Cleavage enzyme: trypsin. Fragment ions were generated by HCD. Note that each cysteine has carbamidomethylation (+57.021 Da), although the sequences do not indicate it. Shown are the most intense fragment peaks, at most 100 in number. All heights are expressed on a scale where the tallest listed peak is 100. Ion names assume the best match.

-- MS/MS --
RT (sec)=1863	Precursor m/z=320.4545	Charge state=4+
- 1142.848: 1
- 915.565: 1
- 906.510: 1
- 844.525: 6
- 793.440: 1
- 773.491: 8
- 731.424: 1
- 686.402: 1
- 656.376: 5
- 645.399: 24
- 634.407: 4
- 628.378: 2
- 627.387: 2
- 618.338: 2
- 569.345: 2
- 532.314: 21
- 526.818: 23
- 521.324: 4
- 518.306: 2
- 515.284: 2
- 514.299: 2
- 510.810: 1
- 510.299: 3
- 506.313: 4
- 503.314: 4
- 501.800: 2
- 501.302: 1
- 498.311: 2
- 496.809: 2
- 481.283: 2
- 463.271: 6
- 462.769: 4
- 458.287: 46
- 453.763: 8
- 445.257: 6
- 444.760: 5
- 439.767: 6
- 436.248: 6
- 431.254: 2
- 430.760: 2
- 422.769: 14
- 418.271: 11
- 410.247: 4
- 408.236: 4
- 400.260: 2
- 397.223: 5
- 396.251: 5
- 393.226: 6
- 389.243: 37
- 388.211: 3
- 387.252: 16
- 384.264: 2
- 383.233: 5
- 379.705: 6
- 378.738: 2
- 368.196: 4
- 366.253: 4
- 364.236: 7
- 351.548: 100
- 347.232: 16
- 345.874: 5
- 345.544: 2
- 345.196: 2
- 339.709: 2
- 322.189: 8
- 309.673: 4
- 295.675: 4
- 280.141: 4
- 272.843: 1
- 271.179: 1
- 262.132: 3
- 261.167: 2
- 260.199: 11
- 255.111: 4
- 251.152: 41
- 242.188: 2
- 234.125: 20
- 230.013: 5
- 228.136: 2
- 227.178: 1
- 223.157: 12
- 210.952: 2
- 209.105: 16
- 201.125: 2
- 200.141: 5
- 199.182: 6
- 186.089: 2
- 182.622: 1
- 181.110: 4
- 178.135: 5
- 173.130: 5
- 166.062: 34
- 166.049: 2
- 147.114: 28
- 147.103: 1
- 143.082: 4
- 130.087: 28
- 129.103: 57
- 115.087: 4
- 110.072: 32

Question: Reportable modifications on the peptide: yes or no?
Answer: Modifications to report: none.

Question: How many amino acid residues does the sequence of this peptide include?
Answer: A total of 12 residues.

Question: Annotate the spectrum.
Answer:
y1	147.114
y2	260.199
y3	347.232
y4	418.271
y5	532.314
y6	645.399
y7	773.491
y7++	387.252
y8	844.525
y8++	422.769
y9	915.565
y9++	458.287
y10++	526.818
y10+++	351.548
y11+++	389.243
b2	227.178
b3	364.236
b3++	182.622
b5	506.313
b6	634.407
y1-H2O	129.103
y1-NH3	130.087
y2-H2O	242.188
y4-H2O	400.260
y4-NH3++	201.125
y5-H2O	514.299
y5-NH3	515.284
y6-H2O	627.387
y7-NH3++	378.738
y10-NH3++	518.306
b10-H2O++	501.302
a2	199.182
internal-AA-CO	115.087
internal-AA	143.082
internal-HA-CO	181.110
internal-NA	186.089
internal-AK	200.141
internal-HA	209.105
internal-IH-CO	223.157
internal-LN	228.136
internal-IH	251.152
internal-AAK	271.179
internal-HAA	280.141
internal-IHA	322.189
internal-AAKL	384.264
internal-IHAA	393.226
internal-HAAK	408.236
H immonium	110.072
b10-H2O++ 13C	501.800

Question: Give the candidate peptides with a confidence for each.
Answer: LIHAAKLNASLK (very strong)

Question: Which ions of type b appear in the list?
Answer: b2, b3, b5 and b6.

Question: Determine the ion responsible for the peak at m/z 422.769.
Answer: m/z 422.769 is assigned as y8++, that is, the last 8 residues (AKLNASLK), charge 2+.

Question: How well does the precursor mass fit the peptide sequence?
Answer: The calculated m/z comes out at 320.4528, for an error of +5.4 ppm.